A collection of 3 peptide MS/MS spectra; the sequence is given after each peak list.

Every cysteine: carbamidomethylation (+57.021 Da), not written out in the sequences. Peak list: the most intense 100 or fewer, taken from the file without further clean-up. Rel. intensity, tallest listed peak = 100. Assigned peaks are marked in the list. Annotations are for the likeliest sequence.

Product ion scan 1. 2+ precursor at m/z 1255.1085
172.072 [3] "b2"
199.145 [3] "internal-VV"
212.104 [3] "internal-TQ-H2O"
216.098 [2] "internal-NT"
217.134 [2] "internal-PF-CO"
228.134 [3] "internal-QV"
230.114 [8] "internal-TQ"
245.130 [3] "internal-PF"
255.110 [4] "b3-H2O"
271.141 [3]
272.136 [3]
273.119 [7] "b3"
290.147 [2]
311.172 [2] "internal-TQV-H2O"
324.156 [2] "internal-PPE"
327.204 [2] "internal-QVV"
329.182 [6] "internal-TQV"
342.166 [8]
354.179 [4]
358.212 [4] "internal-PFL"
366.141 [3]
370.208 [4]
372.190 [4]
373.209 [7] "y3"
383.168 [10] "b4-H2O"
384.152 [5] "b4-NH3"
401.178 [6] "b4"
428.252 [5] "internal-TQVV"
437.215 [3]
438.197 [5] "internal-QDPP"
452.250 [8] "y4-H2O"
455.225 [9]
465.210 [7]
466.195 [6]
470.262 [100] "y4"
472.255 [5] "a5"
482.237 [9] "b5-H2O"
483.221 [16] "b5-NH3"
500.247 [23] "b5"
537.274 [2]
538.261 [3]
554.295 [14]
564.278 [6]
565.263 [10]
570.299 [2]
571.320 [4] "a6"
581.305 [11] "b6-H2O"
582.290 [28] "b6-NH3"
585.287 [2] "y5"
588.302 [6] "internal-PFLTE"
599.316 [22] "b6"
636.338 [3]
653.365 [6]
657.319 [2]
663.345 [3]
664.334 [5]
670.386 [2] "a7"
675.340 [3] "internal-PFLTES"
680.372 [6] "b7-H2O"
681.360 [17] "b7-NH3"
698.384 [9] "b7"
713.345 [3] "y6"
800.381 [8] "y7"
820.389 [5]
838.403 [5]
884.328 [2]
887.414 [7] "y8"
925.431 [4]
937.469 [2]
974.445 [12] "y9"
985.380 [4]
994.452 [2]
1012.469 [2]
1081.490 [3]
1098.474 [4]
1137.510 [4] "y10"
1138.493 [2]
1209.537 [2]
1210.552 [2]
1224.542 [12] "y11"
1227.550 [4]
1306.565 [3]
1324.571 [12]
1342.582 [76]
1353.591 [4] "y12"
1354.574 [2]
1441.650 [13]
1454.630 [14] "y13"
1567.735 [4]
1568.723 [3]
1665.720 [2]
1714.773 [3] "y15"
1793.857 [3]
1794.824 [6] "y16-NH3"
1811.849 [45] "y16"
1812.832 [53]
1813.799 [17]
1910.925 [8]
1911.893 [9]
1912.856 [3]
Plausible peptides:
  GNTQVVVPFLTESYSSSQDPPEK [near certain, 98%]

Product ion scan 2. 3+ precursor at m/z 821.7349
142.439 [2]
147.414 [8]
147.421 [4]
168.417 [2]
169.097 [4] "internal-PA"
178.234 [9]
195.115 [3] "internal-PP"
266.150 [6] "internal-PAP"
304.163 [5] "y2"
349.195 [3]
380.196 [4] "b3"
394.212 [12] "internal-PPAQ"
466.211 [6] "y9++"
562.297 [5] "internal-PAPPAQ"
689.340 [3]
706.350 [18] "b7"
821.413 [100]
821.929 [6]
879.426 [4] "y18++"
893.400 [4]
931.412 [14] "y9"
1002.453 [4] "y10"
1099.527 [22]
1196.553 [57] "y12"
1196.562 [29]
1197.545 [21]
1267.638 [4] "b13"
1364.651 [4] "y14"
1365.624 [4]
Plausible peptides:
  EHLASPAPPAQPAPPAPASAADDER [very likely, 90%]

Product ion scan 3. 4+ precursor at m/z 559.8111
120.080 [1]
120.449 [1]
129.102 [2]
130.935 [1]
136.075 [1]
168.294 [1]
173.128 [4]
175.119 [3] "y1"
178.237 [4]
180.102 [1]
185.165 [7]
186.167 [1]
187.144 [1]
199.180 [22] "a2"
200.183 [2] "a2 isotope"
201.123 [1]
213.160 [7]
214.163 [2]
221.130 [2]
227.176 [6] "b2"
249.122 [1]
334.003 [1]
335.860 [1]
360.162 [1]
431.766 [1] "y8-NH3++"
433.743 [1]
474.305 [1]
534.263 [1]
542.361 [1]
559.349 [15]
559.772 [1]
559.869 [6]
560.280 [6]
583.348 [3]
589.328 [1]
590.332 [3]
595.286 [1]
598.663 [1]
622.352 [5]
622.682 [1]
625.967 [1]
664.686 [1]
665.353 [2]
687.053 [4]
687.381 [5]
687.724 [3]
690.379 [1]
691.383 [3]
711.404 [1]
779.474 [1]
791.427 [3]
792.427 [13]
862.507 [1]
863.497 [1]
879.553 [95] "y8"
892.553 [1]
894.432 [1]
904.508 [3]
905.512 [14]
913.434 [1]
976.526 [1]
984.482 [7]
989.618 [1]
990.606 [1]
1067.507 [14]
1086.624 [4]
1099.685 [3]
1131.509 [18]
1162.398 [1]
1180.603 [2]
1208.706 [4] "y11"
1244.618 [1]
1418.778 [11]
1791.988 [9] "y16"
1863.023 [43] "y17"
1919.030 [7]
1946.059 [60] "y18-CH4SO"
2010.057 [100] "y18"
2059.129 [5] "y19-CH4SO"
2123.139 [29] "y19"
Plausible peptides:
  IIM[Oxidation]ATNRPDTLDPALLRPGR [very likely, 90%]

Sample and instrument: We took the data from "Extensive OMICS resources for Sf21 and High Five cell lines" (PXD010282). Organisms in this study: Spodoptera frugiperda and Trichoplusia ni. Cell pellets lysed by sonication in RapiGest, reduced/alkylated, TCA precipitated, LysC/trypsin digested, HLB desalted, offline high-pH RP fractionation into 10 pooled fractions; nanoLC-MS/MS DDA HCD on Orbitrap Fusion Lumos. Proteolysis was carried out with trypsin. Fragment peaks have been charge-reduced to 1+ wherever their charge could be determined.